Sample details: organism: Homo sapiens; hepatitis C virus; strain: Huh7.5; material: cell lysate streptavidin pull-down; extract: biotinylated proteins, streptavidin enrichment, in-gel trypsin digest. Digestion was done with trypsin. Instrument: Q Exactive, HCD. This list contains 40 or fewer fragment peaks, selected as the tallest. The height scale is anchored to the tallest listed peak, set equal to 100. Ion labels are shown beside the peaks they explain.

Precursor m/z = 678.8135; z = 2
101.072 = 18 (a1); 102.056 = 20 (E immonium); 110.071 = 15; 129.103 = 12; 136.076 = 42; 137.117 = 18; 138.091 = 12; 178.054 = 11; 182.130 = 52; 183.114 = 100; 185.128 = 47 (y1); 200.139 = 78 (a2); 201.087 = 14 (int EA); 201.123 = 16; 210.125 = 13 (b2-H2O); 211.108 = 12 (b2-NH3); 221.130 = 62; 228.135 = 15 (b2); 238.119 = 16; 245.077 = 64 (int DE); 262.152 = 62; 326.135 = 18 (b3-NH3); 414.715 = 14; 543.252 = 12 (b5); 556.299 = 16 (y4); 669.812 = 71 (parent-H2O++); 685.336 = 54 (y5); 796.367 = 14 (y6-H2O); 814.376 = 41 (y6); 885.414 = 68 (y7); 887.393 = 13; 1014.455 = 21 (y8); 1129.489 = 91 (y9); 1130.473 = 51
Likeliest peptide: QVDEAEEEIER(+10) (secure, 99%)
Mods: a heavy SILAC label on R11; Theoretical neutral mass: 1355.6080 Da; Precursor error: +3.3 ppm; Bonds covered: 7 of 10; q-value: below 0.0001; Source protein: Cingulin (CGN, Q9P2M7); Neutral mass: 1355.612 Da; Order not fixed by the main ion series: Q1-V2, E8-E10